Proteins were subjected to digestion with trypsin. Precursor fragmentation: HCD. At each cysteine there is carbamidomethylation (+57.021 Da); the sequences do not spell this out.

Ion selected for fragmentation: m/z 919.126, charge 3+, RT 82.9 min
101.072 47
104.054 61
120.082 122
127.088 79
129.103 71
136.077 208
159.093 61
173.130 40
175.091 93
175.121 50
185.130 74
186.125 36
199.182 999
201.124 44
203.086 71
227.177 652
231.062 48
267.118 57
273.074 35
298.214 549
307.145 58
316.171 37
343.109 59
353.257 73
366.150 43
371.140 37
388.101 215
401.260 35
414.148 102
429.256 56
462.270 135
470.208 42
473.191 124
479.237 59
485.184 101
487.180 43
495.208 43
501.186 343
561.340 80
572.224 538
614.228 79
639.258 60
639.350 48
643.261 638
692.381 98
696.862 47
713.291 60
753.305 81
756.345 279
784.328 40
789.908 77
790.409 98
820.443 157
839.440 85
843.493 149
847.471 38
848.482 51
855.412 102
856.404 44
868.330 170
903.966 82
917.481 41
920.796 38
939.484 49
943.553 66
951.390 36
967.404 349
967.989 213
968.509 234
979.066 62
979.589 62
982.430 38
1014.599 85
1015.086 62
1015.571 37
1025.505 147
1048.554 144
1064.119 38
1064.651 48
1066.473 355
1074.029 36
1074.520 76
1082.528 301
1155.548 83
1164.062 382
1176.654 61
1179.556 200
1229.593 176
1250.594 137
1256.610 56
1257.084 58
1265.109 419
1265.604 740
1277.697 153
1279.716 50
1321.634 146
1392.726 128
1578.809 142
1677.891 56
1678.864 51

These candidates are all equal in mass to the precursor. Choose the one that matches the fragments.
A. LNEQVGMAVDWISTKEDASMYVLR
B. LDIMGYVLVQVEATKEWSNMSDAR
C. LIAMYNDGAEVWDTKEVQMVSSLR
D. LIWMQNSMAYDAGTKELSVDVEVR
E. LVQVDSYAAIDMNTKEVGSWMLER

Candidate C.

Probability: 99%
Peaks accounted for:
  101.072 immonium Q
  104.054 immonium M
  136.077 immonium Y
  159.093 immonium W
  173.130 int(SL-CO)
  175.091 int(AM-CO)
  175.121 y1
  185.130 int(IA)
  199.182 a2
  201.124 int(SL)
  203.086 int(AM)
  227.177 b2
  298.214 b3
  316.171 int(IAM)
  366.150 int(AMY)
  401.260 a4
  429.256 b4
  462.270 y4
  479.237 int(IAMY)
  561.340 y5
  639.350 y11^2
  692.381 y6
  696.862 y12^2
  789.908 y13^2
  790.409 y13^2+i
  820.443 y7
  839.440 y14^2
  903.966 y15^2
  939.484 y16^2
  967.989 y17^2
  1025.505 y18^2
  1048.554 y9
  1082.528 y19^2
  1155.548 y20-NH3^2
  1164.062 y20^2
  1176.654 y10
  1229.593 y21^2
  1265.109 y22^2
  1265.604 y22^2+i
  1277.697 y11
  1321.634 y23^2
  1392.726 y12
  1578.809 y13
  1677.891 y14